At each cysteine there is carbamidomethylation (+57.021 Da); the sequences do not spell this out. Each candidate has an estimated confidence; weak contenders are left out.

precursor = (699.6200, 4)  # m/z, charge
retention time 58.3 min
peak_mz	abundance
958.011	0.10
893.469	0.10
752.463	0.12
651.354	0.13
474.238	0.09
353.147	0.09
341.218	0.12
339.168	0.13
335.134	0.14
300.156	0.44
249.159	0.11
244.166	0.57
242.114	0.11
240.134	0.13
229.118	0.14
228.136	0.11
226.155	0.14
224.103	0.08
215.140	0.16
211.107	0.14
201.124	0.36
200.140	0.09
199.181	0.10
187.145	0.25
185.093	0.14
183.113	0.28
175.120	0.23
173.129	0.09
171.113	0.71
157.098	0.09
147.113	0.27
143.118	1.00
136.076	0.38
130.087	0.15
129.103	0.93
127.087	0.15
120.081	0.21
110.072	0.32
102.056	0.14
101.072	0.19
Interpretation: AVEVQGPSLESGDHGKIKFPTM(+15.99)KVPK
Posterior probability: 0.60
Next best: other, 0.40
Neutral mass: 2794.451 Da
Fragment assignments: 101.072 immonium Q, 102.056 immonium E, 110.072 immonium H, 120.081 immonium F, 129.103 y1-H2O+, 130.087 y1-NH3+, 143.118 a2+, 147.113 y1+, 157.098 int(PS-CO), 171.113 b2+, 173.129 int(SL-CO), 183.113 int(SL-H2O), 185.093 int(PS), 200.140 int(VQ-CO), 201.124 int(SL), 211.107 int(VE-H2O), 224.103 int(GPS-H2O), 226.155 y2-H2O+, 228.136 int(VQ), 229.118 int(VE), 242.114 int(GPS), 244.166 y2+, 300.156 b3+, 474.238 int(PTM(+15.99)K), 752.463 y7-CH4SO+, 958.011 y17++

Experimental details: Material from Homo sapiens was analysed. The proteins had been digested by trypsin. Precursors were fragmented using HCD.